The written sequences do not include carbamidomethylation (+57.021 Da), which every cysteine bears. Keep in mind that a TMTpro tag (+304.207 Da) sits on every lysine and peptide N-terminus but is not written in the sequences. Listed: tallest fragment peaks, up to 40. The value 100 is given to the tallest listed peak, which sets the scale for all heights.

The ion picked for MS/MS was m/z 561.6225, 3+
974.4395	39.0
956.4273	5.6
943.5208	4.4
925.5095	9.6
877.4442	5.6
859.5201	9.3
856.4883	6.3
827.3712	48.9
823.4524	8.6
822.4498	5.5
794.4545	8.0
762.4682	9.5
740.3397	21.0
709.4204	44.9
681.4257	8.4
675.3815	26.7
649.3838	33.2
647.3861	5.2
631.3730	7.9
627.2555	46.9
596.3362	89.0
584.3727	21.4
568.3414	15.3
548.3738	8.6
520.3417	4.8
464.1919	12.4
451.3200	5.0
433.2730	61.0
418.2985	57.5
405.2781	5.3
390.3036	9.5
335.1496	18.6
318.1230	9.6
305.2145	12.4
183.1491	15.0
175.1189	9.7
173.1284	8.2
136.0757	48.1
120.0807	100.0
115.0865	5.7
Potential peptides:
1) QYLFSLYECR: firm
Modifications: only the fixed ones; Calculated mass: 1681.8459 Da; Bond coverage: 9 of 9; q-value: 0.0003; Organism: Rattus norvegicus
Annotation:
mz,ion
175.1189,y1
335.1496,y2
464.1919,y3
627.2555,y4
740.3397,y5
827.3712,y6
974.4395,y7
433.2730,b1
596.3362,b2
709.4204,b3
856.4883,b4
943.5208,b5
318.1230,y2-NH3
956.4273,y7-H2O
925.5095,b5-H2O
405.2781,a1
568.3414,a2
681.4257,a3
120.0807,imm(F)
136.0757,imm(Y)
305.2145,tag ion

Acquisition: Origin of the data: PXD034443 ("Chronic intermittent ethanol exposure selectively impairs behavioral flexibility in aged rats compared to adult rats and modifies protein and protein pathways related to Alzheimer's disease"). Derived from Rattus norvegicus. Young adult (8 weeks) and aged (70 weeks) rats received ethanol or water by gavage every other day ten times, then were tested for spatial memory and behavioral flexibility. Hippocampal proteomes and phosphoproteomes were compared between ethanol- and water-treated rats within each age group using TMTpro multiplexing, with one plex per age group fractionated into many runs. Experimental condition: material: hippocampus; time: aged (70 weeks old at start); tmt mix: ethanol gavage and water gavage rats; fraction: 13. Enzymatic digestion was performed using trypsin. Instrument: Q Exactive HF.